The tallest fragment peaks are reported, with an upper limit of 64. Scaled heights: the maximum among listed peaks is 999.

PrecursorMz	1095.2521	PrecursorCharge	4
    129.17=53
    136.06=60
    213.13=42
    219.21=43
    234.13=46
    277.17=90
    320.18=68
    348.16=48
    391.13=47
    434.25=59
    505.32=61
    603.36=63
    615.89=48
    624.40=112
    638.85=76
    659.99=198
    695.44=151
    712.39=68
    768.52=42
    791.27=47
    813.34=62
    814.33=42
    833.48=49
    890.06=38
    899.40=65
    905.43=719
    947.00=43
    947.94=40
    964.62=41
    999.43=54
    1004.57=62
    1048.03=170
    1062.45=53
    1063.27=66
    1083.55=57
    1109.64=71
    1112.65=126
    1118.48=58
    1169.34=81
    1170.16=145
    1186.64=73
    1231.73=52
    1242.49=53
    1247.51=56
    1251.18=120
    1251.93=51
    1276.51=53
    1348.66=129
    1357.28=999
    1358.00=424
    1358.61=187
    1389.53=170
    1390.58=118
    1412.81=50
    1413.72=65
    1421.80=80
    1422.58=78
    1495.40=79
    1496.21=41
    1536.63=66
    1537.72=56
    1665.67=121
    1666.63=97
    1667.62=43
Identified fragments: 129.17 [y1-H2O]; 136.06 [immonium Y]; 234.13 [y2]; 434.25 [y4]; 505.32 [y5]; 624.40 [b11²⁺]; 659.99 [b12²⁺]; 695.44 [b13²⁺]; 833.48 [b15²⁺]; 905.43 [y25³⁺]; 947.00 [y18²⁺]; 1004.57 [y19²⁺]; 1048.03 [y20²⁺]; 1062.45 [y10]; 1112.65 [y21²⁺]; 1118.48 [b10]; 1169.34 [y22²⁺]; 1247.51 [b11]; 1251.18 [y23²⁺]; 1357.28 [y25²⁺]; 1358.61 [y13-H2O or y37-H2O³⁺]; 1389.53 [b13]; 1390.58 [b13 isotope]; 1412.81 [y26-H2O²⁺]; 1421.80 [y26²⁺]; 1495.40 [y27²⁺]; 1536.63 [b14]; 1537.72 [b14 isotope]; 1665.67 [b15]; 1666.63 [b15 isotope]
ID: LSSDLTRETDEAAFEPDYNESDSESNVSVKEEEAVASISK (90%)
Modified residues: none | Molecular formula: C182H285N47O78 | Intensity explained: 64% | Cleavages seen: 16 of 39 | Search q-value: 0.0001 | Protein's organism: Mus musculus | Measured neutral mass: 4376.979 Da | Residues whose order the peaks leave open: L1-D10, P16-D17, S23-K30, E31-V35, S37-I38, S39-K40

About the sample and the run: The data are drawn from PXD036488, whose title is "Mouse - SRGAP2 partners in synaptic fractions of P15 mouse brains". The sample was taken from Mus musculus. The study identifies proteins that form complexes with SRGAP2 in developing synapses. Experimental condition: strain: Swiss; material: brain synaptic membrane fraction; time: postnatal day 15; extract: co-immunoprecipitation, on-bead tryptic digest. Protease for the digest: trypsin. Peptides were fragmented with HCD and the spectra were recorded on Orbitrap Fusion. Fragment m/z values are accurate only to about 0.5.